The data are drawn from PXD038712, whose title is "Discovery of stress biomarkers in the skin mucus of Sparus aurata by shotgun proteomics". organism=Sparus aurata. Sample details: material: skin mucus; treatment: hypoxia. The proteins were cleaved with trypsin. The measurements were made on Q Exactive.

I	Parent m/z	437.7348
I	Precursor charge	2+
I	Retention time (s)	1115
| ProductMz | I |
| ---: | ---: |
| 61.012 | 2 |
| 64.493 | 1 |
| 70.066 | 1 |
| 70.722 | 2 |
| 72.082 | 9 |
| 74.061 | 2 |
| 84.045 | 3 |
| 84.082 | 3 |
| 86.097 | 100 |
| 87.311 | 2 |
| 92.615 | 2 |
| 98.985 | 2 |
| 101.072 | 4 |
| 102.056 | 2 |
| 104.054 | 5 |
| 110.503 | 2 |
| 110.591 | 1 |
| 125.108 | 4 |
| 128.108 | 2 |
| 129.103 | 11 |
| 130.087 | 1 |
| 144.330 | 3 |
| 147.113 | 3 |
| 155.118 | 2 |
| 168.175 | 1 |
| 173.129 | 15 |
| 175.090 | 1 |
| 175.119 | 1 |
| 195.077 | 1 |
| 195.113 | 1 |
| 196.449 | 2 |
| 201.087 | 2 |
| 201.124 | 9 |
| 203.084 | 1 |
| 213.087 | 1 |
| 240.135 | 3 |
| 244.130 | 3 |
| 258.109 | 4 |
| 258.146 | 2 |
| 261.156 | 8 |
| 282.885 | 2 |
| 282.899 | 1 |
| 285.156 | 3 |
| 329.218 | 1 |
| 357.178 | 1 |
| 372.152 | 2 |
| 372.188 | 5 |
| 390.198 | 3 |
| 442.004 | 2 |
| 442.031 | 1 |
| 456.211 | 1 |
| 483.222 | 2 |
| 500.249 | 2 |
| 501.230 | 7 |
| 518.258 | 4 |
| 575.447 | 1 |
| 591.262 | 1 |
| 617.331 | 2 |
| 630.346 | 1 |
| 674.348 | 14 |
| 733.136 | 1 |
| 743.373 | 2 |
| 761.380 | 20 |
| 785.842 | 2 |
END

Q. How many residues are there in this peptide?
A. Residue count: 8.

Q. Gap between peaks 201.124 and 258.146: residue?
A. For a gap of 57.022, the match is glycine (G), with residue mass 57.021.

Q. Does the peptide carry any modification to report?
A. No modification to report.

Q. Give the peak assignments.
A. 86.097 L/I immonium | 761.380 y7 | 173.129 a2 | 674.348 y6 | 129.103 y1-H2O | 72.082 V immonium | 201.124 b2 | 261.156 y2 | 501.230 y4-NH3 | 372.188 y3-H2O | 518.258 y4 | 258.109 int. QE | 101.072 Q immonium | 390.198 y3 | 240.135 b3-H2O | 285.156 int. GVQ | 84.045 E-H2O immonium | 244.130 y2-NH3 | 84.082 K-NH3 immonium | 147.113 y1 | 500.249 y4-H2O | 372.152 int. QEN | 743.373 y7-H2O | 258.146 b3 | 617.331 y5 | 102.056 E immonium | 130.087 y1-NH3 | 357.178 int. VQE

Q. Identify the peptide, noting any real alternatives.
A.
1. LSGVQENK | 0.99